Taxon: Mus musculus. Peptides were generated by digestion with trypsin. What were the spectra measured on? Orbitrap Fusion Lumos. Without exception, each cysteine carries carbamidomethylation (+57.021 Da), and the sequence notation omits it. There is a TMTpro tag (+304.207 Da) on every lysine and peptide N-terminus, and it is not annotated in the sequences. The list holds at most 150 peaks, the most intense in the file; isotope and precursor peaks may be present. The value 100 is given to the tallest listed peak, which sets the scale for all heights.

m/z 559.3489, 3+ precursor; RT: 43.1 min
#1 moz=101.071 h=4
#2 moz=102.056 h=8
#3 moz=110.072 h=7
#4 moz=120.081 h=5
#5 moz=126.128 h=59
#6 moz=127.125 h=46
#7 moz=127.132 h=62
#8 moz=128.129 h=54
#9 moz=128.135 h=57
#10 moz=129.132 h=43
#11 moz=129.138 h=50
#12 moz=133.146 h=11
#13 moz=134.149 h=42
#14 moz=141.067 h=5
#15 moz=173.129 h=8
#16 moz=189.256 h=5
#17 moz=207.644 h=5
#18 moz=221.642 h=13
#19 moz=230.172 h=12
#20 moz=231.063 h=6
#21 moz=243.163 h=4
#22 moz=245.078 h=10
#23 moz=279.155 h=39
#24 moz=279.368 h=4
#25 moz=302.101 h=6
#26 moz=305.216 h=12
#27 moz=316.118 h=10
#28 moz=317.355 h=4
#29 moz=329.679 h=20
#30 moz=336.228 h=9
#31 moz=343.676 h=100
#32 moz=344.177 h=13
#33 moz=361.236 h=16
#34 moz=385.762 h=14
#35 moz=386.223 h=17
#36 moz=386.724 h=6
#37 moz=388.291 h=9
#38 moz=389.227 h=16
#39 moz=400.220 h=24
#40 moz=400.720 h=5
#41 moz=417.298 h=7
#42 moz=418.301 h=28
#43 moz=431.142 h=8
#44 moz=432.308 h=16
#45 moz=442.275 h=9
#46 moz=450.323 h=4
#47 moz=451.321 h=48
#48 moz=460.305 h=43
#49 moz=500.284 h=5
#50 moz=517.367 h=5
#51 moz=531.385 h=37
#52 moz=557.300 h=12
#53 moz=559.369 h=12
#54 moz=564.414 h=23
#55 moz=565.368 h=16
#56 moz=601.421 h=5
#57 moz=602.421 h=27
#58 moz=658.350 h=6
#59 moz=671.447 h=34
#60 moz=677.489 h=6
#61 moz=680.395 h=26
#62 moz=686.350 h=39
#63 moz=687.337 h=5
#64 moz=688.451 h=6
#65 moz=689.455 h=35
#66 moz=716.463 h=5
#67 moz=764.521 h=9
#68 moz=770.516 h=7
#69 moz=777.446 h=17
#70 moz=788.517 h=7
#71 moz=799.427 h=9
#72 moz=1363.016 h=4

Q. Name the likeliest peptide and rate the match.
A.
1. HDEIISLLK | 99%

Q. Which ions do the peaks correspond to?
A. b3²⁺ 343.676; reporter ion 127.132; reporter ion 126.128; reporter ion 128.135; reporter ion 128.129; reporter ion 129.138; y1 451.321; reporter ion 127.125; reporter ion 129.132; reporter ion 134.149; b3 686.350; b2²⁺ 279.155; b4²⁺ 400.220; y2 564.414; b3²⁺ iso1 344.177; b1²⁺ 221.642; cleaved tag 305.216; b2 557.300; reporter ion 133.146; y4 764.521; b4 799.427; b1 442.275; immonium E 102.056; immonium H 110.072; y3 677.489; a3 658.350; b4²⁺ iso1 400.720; b6²⁺ 500.284